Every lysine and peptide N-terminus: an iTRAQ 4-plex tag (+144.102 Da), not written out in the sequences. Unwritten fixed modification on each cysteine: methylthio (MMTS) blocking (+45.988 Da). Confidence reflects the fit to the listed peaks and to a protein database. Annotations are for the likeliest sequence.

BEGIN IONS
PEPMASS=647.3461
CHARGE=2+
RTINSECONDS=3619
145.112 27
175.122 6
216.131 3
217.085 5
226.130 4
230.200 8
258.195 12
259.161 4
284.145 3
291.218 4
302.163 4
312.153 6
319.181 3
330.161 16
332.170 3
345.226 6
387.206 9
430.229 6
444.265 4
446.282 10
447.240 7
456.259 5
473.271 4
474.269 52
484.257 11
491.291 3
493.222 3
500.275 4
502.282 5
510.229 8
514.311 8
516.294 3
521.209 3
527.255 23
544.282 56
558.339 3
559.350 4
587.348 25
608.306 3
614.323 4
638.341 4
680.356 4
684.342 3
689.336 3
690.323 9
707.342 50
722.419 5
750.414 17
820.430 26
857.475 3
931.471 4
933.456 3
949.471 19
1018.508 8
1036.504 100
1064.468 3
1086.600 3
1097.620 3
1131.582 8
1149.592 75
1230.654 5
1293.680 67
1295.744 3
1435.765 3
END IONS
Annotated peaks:
* 175.122 = y1 +R
* 447.240 = y5
* 544.282 = y6 +P
* 707.342 = y7 +Y
* 820.430 = y8 +I
* 949.471 = y9 +E
* 1036.504 = y10 +S
* 258.195 = b1 +I
* 345.226 = b2 +S
* 474.269 = b3 +E
* 587.348 = b4 +I
* 750.414 = b5 +Y
* 527.255 = y6-NH3
* 689.336 = y7-H2O
* 690.323 = y7-NH3
* 931.471 = y9-H2O
* 1018.508 = y10-H2O
* 456.259 = b3-H2O
* 230.200 = a1
* 722.419 = a5
* 638.341 = p-H2O++
Best match: ISEIYPAGSGR, 99%
Chemical formula: C54[13C]3H92N15[15N]O18; Theoretical neutral mass: 1292.6847 Da; Error: -5.4 ppm; Matched intensity: 55%; Bond coverage: 7 of 10; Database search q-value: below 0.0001; Protein: Lipoprotein (DN052_14600, A0A2W1KCQ7); Residues: 127-137; Residues the ladder does not order: A7-G10

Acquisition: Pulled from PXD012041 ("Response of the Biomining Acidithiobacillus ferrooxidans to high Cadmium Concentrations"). The sample derives from Acidithiobacillus ferrooxidans ATCC 53993. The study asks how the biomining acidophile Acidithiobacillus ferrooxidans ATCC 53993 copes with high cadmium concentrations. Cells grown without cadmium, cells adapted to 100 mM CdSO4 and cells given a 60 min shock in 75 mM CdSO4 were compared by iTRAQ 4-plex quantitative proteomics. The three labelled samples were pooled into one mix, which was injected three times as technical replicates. Conditions of this sample: strain: ATCC 53993; material: cells; itraq mix: control (114), adapted to 100 mM CdSO4 (115), 60 min shock in 75 mM CdSO4 (116). The protease used was trypsin. For these measurements the instrument was TripleTOF 5600.